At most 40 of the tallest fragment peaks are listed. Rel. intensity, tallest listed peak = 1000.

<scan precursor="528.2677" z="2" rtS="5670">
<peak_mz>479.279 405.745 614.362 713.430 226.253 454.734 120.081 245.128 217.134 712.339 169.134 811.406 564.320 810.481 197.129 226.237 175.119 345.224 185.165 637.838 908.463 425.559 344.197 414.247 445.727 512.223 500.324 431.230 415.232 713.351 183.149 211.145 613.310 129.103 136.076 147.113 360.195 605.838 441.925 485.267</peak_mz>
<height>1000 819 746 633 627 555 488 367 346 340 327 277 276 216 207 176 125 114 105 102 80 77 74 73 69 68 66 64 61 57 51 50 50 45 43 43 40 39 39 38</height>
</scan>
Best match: FPVSLS[+79.9663]GIR (98%)
Modifications: phosphorylation on S6; Molecular formula: C45H75N12O15P; Precursor neutral mass: 1054.521 Da; Order not fixed by the main ion series: G7-I8
Annotation: 120.081 = imm. F, 169.134 = PV-CO internal, 175.119 = y1, 197.129 = PV internal, 217.134 = a2, 245.128 = b2, 344.197 = b3, 345.224 = y3, 405.745 = y8-H3PO4 2+, 414.247 = y4-H3PO4, 431.230 = b4, 445.727 = y8-H2O 2+, 454.734 = y8 2+, 479.279 = p-H3PO4 2+, 512.223 = y4, 614.362 = y6-H3PO4, 712.339 = y6, 713.430 = y7-H3PO4, 810.481 = y8-H3PO4, 811.406 = y7, 908.463 = y8

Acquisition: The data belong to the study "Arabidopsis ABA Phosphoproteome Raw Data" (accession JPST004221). The sample analysed here came from Arabidopsis thaliana. The sample: strain: Col-0; genotype: wild type; material: shoot; treatment: abscisic acid (ABA); dose: 50 µM; time: 90 min; extract: phosphopeptide enrichment (HAMMOC). Protein cleavage by trypsin. Spectra from Q Exactive, fragmentation method HCD.